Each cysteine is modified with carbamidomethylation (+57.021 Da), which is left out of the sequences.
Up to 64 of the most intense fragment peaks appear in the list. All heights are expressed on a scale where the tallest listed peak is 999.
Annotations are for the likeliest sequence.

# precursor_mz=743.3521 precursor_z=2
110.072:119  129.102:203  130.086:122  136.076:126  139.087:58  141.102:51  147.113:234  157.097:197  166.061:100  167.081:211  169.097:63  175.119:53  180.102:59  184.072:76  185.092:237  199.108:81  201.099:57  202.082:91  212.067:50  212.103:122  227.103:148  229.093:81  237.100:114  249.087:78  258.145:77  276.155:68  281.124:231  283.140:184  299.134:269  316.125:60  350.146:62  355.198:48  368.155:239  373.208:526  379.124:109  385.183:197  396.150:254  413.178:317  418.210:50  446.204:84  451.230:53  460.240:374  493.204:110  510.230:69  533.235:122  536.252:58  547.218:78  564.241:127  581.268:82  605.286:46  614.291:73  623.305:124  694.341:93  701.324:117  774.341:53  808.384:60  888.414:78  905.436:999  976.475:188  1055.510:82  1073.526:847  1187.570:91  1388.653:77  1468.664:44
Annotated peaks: 147.11 is y1 +K, 276.16 is y2 +E, 373.21 is y3 +P, 460.24 is y4 +S, 623.31 is y5 +Y, 694.34 is y6 +A, 808.38 is y7 +N, 905.44 is y8 +P, 976.48 is y9 +A, 1073.53 is y10 +P, 1187.57 is y11 +N, 1388.65 is y13 +SN, 185.09 is b2 +PS, 299.13 is b3 +N, 413.18 is b4 +N, 510.23 is b5 +P, 581.27 is b6 +A, 129.10 is y1-18, 130.09 is y1-17, 258.15 is y2-18, 355.20 is y3-18, 888.41 is y8-17, 1055.51 is y10-18, 167.08 is b2-18, 281.12 is b3-18, 396.15 is b4-17, 493.20 is b5-17, 564.24 is b6-17, 157.10 is a2, 385.18 is a4, 141.10 is internal PA-28, 169.10 is internal PA, 184.07 is internal SN-18, 199.11 is internal PE-28, 201.10 is internal NN-28, 202.08 is internal SN, 212.10 is internal NP, 227.10 is internal PE, 229.09 is internal NN, 283.14 is internal NPA, 316.13 is internal SNN, 446.20 is internal PNAY, 451.23 is internal PAPNA, 533.24 is internal PNAYS, 614.29 is internal PAPNAY, 136.08 is imm(Y)
What it could be:
* PSNNPAPNAYSPEK - very strong
Monoisotopic mass: 1484.6896 Da
Error: +0.1 ppm
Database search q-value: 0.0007
Neutral mass: 1484.690 Da

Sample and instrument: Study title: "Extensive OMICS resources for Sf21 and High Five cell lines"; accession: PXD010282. The study covers Spodoptera frugiperda and Trichoplusia ni. The sample: strain: Sf21; material: cells; extract: tryptic peptides, high pH reversed-phase prefractionated; method: MaxQuant Andromeda peak list, HCD FTMS. The proteins had been digested by trypsin. Charge deconvolution was applied to those fragments whose charge was readable.